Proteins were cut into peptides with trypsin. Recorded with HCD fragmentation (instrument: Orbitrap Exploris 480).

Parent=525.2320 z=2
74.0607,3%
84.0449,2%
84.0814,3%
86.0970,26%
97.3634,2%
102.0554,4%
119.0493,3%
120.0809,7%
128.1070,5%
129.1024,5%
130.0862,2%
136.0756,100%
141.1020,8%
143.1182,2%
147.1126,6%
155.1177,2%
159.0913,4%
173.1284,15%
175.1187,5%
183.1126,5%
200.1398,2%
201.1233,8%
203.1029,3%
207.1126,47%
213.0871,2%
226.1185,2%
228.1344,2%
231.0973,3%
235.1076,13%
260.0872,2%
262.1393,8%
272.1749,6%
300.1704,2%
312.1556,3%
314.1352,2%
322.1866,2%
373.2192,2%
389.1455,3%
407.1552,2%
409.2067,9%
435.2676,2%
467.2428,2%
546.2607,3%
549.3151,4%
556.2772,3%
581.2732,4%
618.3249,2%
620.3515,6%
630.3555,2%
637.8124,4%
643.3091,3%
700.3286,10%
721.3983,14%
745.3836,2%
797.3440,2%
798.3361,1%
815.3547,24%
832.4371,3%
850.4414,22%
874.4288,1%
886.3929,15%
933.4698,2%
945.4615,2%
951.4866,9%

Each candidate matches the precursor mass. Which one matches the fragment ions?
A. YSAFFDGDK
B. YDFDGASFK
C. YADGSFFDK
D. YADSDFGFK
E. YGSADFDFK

C, that is, YADGSFFDK.

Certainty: confident
Fragment assignments:
mz,ion
136.0756,immonium Y
207.1126,a2
815.3547,y7
886.3929,y8
235.1076,b2
700.3286,y6
409.2067,y3
262.1393,y2
120.0809,immonium F
147.1126,y1
129.1024,y1-H2O
556.2772,y4
389.1455,b4-H2O
84.0814,immonium K-NH3
643.3091,y5
130.0862,y1-NH3
407.1552,b4
797.3440,y7-H2O
260.0872,DGS internal
798.3361,y7-NH3
Likely also present: VTETANLFR [z=2] - y1 175.1187, b2 201.1233, y2 322.1866, y3 435.2676, y4 549.3151, y5 620.3515, y6 721.3983, y7 850.4414, y8 951.4866